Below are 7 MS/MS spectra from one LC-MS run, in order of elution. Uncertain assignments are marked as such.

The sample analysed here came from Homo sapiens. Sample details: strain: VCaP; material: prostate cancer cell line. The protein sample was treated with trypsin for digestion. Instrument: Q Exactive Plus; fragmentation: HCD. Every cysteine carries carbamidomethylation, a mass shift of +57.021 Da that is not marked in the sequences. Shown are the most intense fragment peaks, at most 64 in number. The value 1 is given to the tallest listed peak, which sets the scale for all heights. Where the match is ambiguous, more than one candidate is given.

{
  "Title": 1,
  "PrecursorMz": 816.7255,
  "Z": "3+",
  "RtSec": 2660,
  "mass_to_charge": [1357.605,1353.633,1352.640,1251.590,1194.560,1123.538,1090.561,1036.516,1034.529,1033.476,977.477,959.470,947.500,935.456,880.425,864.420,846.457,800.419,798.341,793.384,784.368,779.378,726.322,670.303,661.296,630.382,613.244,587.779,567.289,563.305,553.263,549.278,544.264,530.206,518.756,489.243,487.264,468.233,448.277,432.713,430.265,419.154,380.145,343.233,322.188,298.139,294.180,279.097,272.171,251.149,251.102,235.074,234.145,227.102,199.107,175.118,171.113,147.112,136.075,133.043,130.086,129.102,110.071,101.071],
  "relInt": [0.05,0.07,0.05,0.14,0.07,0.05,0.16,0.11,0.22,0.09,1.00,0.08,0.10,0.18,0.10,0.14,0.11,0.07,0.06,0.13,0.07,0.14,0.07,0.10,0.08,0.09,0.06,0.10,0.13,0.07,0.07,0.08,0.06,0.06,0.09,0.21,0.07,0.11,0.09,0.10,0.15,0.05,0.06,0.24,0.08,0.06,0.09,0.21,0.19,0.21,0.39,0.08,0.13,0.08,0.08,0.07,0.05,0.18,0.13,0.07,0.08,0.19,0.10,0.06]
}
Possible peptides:
  LHAGSTPEAATSSM[Oxidation]LPTSEDTLSK at M+1 [0.99]
Calculated monoisotopic mass: 2446.1533 Da
Peaks accounted for: 147.112 y1, 234.145 y2, 448.277 y4, 563.305 y5, 779.378 y7, 880.425 y8, 977.477 y9, 489.243 y9++, 1090.561 y10, 251.149 b2, 322.188 b3, 567.289 b6, 793.384 b8, 864.420 b9, 432.713 b9++, 935.456 b10, 468.233 b10++, 518.756 b11++, 1123.538 b12, 1357.605 b14, 784.368 b16++, 129.102 y1-H2O, 130.086 y1-NH3, 430.265 y4-H2O, 959.470 y9-H2O, 549.278 b6-H2O, 553.263 b12-H2O++, 670.303 b14-H2O++, 171.113 int TP-CO, 199.107 int TP, 227.102 int PE, 235.074 int SM[Oxidation], 298.139 int PEA, 530.206 int PTSED, 110.071 immonium H

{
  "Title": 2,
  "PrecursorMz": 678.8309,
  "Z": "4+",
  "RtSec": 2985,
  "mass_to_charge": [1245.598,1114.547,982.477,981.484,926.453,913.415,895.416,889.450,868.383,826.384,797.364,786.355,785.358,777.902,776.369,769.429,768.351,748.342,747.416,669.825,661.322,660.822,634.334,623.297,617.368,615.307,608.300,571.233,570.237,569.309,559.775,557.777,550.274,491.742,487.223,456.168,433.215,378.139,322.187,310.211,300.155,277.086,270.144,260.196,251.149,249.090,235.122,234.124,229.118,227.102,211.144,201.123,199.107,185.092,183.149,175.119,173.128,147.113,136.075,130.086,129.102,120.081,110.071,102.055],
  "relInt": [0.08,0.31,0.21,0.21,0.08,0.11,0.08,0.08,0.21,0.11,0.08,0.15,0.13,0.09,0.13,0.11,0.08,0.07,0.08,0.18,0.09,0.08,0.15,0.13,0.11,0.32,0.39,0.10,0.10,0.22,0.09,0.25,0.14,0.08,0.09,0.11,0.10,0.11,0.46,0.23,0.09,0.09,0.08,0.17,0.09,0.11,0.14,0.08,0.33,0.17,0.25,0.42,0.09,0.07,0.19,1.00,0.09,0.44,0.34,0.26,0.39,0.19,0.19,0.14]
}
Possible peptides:
  SLHTNTNGNSEPLVMPEINDKENR at M+3 [0.85]
Calculated monoisotopic mass: 2708.2824 Da
Peaks accounted for: 175.119 y1, 661.322 y5, 1114.547 y9, 557.777 y9++, 1245.598 y10, 623.297 y10++, 777.902 y13++, 201.123 b2, 173.128 a2, 310.211 int PLV, 102.055 immonium E, 110.071 immonium H

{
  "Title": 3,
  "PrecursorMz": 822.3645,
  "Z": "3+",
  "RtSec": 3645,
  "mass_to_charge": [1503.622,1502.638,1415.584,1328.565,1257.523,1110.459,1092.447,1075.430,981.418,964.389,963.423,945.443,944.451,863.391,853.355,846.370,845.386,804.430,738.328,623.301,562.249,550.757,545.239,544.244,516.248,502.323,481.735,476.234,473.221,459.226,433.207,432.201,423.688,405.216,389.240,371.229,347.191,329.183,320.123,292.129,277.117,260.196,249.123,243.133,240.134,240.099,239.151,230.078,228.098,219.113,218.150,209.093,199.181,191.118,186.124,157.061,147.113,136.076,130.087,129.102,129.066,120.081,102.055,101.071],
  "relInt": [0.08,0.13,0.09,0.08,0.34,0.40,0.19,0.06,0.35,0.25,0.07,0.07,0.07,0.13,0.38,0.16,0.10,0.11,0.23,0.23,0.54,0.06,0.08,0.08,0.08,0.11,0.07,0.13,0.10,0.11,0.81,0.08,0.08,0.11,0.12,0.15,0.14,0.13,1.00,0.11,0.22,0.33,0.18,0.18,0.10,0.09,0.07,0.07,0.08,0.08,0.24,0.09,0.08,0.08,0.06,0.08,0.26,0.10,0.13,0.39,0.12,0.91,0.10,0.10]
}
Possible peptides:
  QKEFTDNVSSAFEQDDFEEAK at M+1 [0.99]
Calculated monoisotopic mass: 2463.0714 Da
Peaks accounted for: 147.113 y1, 218.150 y2, 347.191 y3, 476.234 y4, 623.301 y5, 738.328 y6, 853.355 y7, 981.418 y8, 1110.459 y9, 1257.523 y10, 1328.565 y11, 1415.584 y12, 1502.638 y13, 863.391 b7, 432.201 b7++, 481.735 b8++, 129.102 y1-H2O, 130.087 y1-NH3, 329.183 y3-H2O, 964.389 y8-NH3, 1092.447 y9-H2O, 239.151 b2-H2O, 240.134 b2-NH3, 120.081 b2-H2O++, 516.248 b4-NH3, 845.386 b7-H2O, 846.370 b7-NH3, 423.688 b7-NH3++, 944.451 b8-H2O, 945.443 b8-NH3, 473.221 b8-NH3++, 101.071 a1, 191.118 int AF-CO, 219.113 int AF, 230.078 int DN, 249.123 int FT, 277.117 int EF, 102.055 immonium E

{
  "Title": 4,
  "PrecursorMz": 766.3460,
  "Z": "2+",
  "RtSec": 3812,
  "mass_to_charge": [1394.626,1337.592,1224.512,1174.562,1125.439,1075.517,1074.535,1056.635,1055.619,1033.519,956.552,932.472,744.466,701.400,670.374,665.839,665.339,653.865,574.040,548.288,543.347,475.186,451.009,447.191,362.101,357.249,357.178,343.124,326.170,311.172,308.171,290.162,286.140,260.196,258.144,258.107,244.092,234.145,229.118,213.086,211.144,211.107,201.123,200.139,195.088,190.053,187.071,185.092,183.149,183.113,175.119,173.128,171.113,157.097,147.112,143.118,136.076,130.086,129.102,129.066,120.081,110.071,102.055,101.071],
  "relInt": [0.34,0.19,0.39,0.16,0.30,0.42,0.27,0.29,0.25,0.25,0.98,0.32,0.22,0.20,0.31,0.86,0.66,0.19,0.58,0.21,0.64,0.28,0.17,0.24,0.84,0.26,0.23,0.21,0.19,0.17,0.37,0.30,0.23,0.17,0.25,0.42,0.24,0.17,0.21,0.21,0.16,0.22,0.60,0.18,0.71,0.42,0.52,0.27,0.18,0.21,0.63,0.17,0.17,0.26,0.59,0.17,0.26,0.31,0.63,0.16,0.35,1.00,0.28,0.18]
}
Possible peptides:
  HGIVEDW[Dioxidation]DLMER [0.80]
Peaks accounted for: 175.119 y1, 548.288 y4, 1125.439 y8, 1224.512 y9, 1337.592 y10, 1394.626 y11, 195.088 b2, 308.171 b3, 290.162 b3-H2O, 102.055 immonium E, 110.071 immonium H

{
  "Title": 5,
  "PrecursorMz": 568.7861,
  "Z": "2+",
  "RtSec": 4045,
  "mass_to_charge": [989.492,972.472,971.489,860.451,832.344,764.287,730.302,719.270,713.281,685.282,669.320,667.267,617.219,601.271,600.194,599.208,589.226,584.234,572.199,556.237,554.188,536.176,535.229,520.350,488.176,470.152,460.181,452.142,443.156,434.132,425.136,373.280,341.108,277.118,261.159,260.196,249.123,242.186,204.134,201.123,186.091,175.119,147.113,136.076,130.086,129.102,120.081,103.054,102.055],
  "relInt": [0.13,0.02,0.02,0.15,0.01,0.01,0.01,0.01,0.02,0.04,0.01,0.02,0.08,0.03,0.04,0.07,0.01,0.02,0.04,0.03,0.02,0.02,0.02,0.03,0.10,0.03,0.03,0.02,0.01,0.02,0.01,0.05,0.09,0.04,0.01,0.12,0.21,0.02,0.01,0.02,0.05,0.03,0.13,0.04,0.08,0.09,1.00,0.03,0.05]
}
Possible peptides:
  FED[Dehydrated]ENFILK [0.60]
  FEDE[Dehydrated]NFILK [0.25]
Peaks accounted for, taking the likeliest candidate: 147.113 y1, 260.196 y2, 373.280 y3, 520.350 y4, 860.451 y7, 989.492 y8, 277.118 b2, 617.219 b5, 764.287 b6, 129.102 y1-H2O, 130.086 y1-NH3, 242.186 y2-H2O, 971.489 y8-H2O, 972.472 y8-NH3, 599.208 b5-H2O, 600.194 b5-NH3, 249.123 a2, 589.226 a5, 261.159 int FI, 341.108 int D[Dehydrated]EN, 470.152 int ED[Dehydrated]EN, 488.176 int D[Dehydrated]ENF, 102.055 immonium E, 120.081 immonium F

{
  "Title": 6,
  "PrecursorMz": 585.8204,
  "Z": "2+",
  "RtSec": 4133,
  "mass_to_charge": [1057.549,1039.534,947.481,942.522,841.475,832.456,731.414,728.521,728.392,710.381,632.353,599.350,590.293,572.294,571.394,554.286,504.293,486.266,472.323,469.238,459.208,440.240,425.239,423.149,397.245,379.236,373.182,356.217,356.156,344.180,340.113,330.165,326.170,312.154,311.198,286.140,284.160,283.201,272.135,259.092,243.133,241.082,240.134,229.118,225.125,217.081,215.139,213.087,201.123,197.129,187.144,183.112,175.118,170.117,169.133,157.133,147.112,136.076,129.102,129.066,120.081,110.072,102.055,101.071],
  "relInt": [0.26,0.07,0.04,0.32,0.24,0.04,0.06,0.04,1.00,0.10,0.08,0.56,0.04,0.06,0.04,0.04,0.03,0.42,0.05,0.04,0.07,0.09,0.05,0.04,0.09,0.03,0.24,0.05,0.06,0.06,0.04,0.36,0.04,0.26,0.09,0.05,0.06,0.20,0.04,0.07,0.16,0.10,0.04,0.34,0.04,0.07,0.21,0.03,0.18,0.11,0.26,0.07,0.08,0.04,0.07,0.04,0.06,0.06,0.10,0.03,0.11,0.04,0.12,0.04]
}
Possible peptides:
  IDTIEIITD[Dehydrated]R [0.85]
Calculated monoisotopic mass: 1169.6292 Da | Precursor mass error: -2.5 ppm
Peaks accounted for: 175.118 y1, 272.135 y2, 373.182 y3, 486.266 y4, 599.350 y5, 728.392 y6, 841.475 y7, 942.522 y8, 1057.549 y9, 229.118 b2, 330.165 b3, 572.294 b5, 356.156 y3-NH3, 469.238 y4-NH3, 710.381 y6-H2O, 1039.534 y9-H2O, 312.154 b3-H2O, 425.239 b4-H2O, 554.286 b5-H2O, 201.123 a2, 187.144 int TI-CO, 197.129 int TI-H2O, 215.139 int TI, 217.081 int DT, 225.125 int IE-H2O, 243.133 int IE, 326.170 int TIE-H2O, 344.180 int TIE, 356.217 int IEI, 459.208 int DTIE, 102.055 immonium E

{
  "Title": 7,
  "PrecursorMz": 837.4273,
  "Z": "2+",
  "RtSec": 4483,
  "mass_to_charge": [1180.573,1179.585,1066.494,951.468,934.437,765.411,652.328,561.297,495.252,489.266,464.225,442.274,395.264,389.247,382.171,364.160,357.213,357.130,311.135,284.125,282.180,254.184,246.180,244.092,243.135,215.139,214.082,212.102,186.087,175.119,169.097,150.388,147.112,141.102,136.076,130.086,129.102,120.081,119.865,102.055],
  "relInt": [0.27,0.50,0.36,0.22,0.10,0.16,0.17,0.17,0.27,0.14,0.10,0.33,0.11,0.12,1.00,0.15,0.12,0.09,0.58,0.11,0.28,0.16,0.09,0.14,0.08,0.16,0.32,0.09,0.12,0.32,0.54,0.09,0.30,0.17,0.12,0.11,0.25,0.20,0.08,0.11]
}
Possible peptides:
  [Formyl]-GQPAIIDGELYNEVK [0.90]
Calculated monoisotopic mass: 1672.8308 Da | Precursor mass error: +5.5 ppm
Peaks accounted for: 147.112 y1, 246.180 y2, 489.266 y4, 652.328 y5, 765.411 y6, 951.468 y8, 1066.494 y9, 1179.585 y10, 214.082 b2, 311.135 b3, 382.171 b4, 495.252 b5, 129.102 y1-H2O, 130.086 y1-NH3, 357.213 y3-H2O, 364.160 b4-H2O, 186.087 a2, 141.102 int PA-CO, 169.097 int PA, 215.139 int EL-CO, 243.135 int EL, 244.092 int NE, 282.180 int PAI, 395.264 int PAII, 102.055 immonium E, 136.076 immonium Y